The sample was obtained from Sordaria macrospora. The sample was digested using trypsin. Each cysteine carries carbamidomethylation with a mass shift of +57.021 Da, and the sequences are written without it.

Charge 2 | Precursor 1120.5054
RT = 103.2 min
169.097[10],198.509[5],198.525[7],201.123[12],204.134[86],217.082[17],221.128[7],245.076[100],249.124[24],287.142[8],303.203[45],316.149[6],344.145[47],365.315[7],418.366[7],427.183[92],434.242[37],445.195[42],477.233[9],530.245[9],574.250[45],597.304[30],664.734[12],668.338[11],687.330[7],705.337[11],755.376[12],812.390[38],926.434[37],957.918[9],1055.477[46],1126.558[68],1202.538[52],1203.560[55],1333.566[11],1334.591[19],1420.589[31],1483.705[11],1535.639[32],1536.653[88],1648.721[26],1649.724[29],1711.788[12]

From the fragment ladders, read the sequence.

The precursor at m/z 1120.5054, charge 2+, has a neutral mass of 2238.996 Da.

y series | from C-terminus | start H2O + H+ (19.018):
y2 204.134: +185.116 = a mass that would fit G + K
y3 303.203: +99.069 = V
y4 434.242: +131.039 = M
y5 597.304: +163.062 = Y
y6 668.338: +71.034 = A
y7 755.376: +87.038 = S
y8 812.390: +57.014 = G
y9 926.434: +114.044 = N
y10 1055.477: +129.043 = E
y11 1202.538: +147.061 = F
y12 1333.566: +131.028 = M
y13 1420.589: +87.023 = S
Taking the last y ion from MH+ leaves 819.41 = an open gap

Series: b; read from: N-terminus; start: a proton (1.007):
b2 245.076: +244.069 = a mass that would fit D + E, or M(+15.99) + P
b3 344.145: +99.069 = V
b4 445.195: +101.050 = T
b6 705.337: +260.142 = a mass that would fit F + L/I

Across the two ladders, b 705.337 to the complement of y 1420.589: 115.08 = D

These steps get as far as <gap 244.069>VT<gap 260.142>DSMFENGSAYMV<gap 185.116>, leaving the gaps open.

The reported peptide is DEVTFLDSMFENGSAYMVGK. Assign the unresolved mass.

DE accounts for the 244.069 gap (calc. 244.070).
FL accounts for the 260.142 gap (calc. 260.152).
GK accounts for the 185.116 gap (calc. 185.116).
Peptide mass: 2238.981 Da (calculated).

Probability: 90%
Explained peaks:
201.123: internal VT
204.134: y2+
217.082: a2+
221.128: internal TF-CO
245.076: b2+
249.124: internal TF
303.203: y3+
316.149: a3+
344.145: b3+
427.183: b4-H2O+
434.242: y4+
445.195: b4+
477.233: internal EVTF
574.250: b5-H2O+
597.304: y5+
668.338: y6+
687.330: b6-H2O+
705.337: b6+
755.376: y7+
812.390: y8+
926.434: y9+
1055.477: y10+
1202.538: y11+
1333.566: y12+
1420.589: y13+
1535.639: y14+
1648.721: y15+
1649.724: y15+ isotope